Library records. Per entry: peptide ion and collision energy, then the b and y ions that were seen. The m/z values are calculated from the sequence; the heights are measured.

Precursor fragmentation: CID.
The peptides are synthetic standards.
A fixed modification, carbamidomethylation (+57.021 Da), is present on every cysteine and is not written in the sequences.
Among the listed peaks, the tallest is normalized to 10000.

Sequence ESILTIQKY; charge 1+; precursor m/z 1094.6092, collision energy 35
peak 310.176 I=1621 <y(2)>
peak 330.166 I=811 <b(3)>
peak 438.235 I=6758 <y(3)>
peak 443.250 I=1351 <b(4)>
peak 544.298 I=3242 <b(5)>
peak 551.319 I=5674 <y(4)>
peak 652.366 I=10000 <y(5)>
peak 657.382 I=3513 <b(6)>
peak 765.451 I=7568 <y(6)>
peak 785.440 I=4866 <b(7)>
peak 878.535 I=3784 <y(7)>
peak 913.535 I=5137 <b(8)>
peak 965.567 I=3513 <y(8)>

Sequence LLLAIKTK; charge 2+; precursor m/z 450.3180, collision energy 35
peak 147.113 I=400 <y(1)>
peak 227.175 I=3799 <b(2)>
peak 248.160 I=300 <y(2)>
peak 326.741 I=100 <b(6) 2+>
peak 337.234 I=2300 <y(6) 2+>
peak 340.259 I=1200 <b(3)>
peak 376.255 I=700 <y(3)>
peak 377.265 I=100 <b(7) 2+>
peak 393.776 I=1100 <y(7) 2+>
peak 411.297 I=900 <b(4)>
peak 489.340 I=1899 <y(4)>
peak 524.381 I=600 <b(5)>
peak 560.377 I=4099 <y(5)>
peak 673.461 I=10000 <y(6)>
peak 753.523 I=700 <b(7)>
peak 786.545 I=1801 <y(7)>

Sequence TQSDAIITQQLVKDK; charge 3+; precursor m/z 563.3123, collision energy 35
peak 195.621 I=200 <y(3) 2+>
peak 230.114 I=1000 <b(2)>
peak 480.280 I=200 <y(8) 2+>
peak 489.303 I=100 <y(4)>
peak 593.364 I=200 <y(10) 2+>
peak 602.387 I=200 <y(5)>
peak 628.882 I=500 <y(11) 2+>
peak 686.396 I=1000 <y(12) 2+>
peak 729.912 I=9702 <y(13) 2+>
peak 730.446 I=10000 <y(6)>
peak 771.412 I=200 <b(14) 2+>
peak 793.941 I=600 <y(14) 2+>

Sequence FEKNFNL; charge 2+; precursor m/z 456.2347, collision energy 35
peak 132.102 I=400 <y(1)>
peak 246.145 I=1000 <y(2)>
peak 260.132 I=200 <b(4) 2+>
peak 277.118 I=4800 <b(2)>
peak 333.666 I=200 <b(5) 2+>
peak 382.701 I=1899 <y(6) 2+>
peak 390.687 I=10000 <b(6) 2+>
peak 393.213 I=300 <y(3)>
peak 405.213 I=300 <b(3)>
peak 507.256 I=200 <y(4)>
peak 519.256 I=500 <b(4)>
peak 635.351 I=9902 <y(5)>
peak 666.325 I=1700 <b(5)>
peak 764.394 I=1600 <y(6)>
peak 780.367 I=3501 <b(6)>

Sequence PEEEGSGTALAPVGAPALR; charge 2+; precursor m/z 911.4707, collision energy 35
peak 356.145 I=400 <b(3)>
peak 456.293 I=1400 <y(4)>
peak 485.188 I=700 <b(4)>
peak 527.330 I=300 <y(5)>
peak 542.209 I=200 <b(5)>
peak 584.352 I=1500 <y(6)>
peak 629.241 I=200 <b(6)>
peak 669.380 I=300 <y(15) 2+>
peak 683.420 I=200 <y(7)>
peak 686.263 I=200 <b(7)>
peak 780.473 I=10000 <y(8)>
peak 787.310 I=200 <b(8)>
peak 798.423 I=300 <y(17) 2+>
peak 851.510 I=5200 <y(9)>
peak 858.348 I=600 <b(9)>
peak 964.594 I=2100 <y(10)>
peak 971.432 I=1100 <b(10)>
peak 1035.631 I=1700 <y(11)>
peak 1042.469 I=2900 <b(11)>
peak 1136.679 I=500 <y(12)>
peak 1193.700 I=900 <y(13)>
peak 1238.590 I=600 <b(13)>
peak 1280.732 I=400 <y(14)>
peak 1295.611 I=200 <b(14)>
peak 1337.754 I=800 <y(15)>
peak 1366.649 I=900 <b(15)>
peak 1466.796 I=300 <y(16)>
peak 1647.822 I=200 <b(18)>

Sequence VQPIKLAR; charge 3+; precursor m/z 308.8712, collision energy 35
peak 180.124 I=100 <y(3) 2+>
peak 228.134 I=1700 <b(2)>
peak 349.240 I=10000 <y(6) 2+>
peak 359.240 I=200 <y(3)>
peak 413.269 I=400 <y(7) 2+>
peak 487.335 I=200 <y(4)>

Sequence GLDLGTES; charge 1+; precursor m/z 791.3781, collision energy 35
peak 286.140 I=300 <b(3)>
peak 336.140 I=100 <y(3)>
peak 393.162 I=300 <y(4)>
peak 399.224 I=500 <b(4)>
peak 456.245 I=800 <b(5)>
peak 506.246 I=1200 <y(5)>
peak 557.293 I=2600 <b(6)>
peak 621.273 I=1100 <y(6)>
peak 686.336 I=10000 <b(7)>

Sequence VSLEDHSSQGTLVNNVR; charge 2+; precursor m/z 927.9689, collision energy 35
peak 388.230 I=735 <y(3)>
peak 429.234 I=147 <b(4)>
peak 502.273 I=4707 <y(4)>
peak 544.261 I=441 <b(5)>
peak 601.342 I=3677 <y(5)>
peak 656.342 I=5586 <y(12) 2+>
peak 681.320 I=3530 <b(6)>
peak 713.855 I=2059 <y(13) 2+>
peak 714.426 I=4707 <y(6)>
peak 768.352 I=3088 <b(7)>
peak 778.377 I=1765 <y(14) 2+>
peak 815.473 I=1912 <y(7)>
peak 834.919 I=3235 <y(15) 2+>
peak 840.913 I=147 <b(16) 2+>
peak 855.384 I=1912 <b(8)>
peak 872.495 I=7939 <y(8)>
peak 878.435 I=2354 <y(16) 2+>
peak 983.443 I=3677 <b(9)>
peak 1000.553 I=3530 <y(9)>
peak 1040.464 I=1177 <b(10)>
peak 1087.585 I=7354 <y(10)>
peak 1141.512 I=883 <b(11)>
peak 1174.617 I=10000 <y(11)>
peak 1254.596 I=1765 <b(12)>
peak 1311.676 I=3088 <y(12)>
peak 1353.664 I=3823 <b(13)>
peak 1426.703 I=1617 <y(13)>
peak 1467.707 I=735 <b(14)>
peak 1555.746 I=294 <y(14)>
peak 1581.750 I=441 <b(15)>
peak 1680.819 I=1177 <b(16)>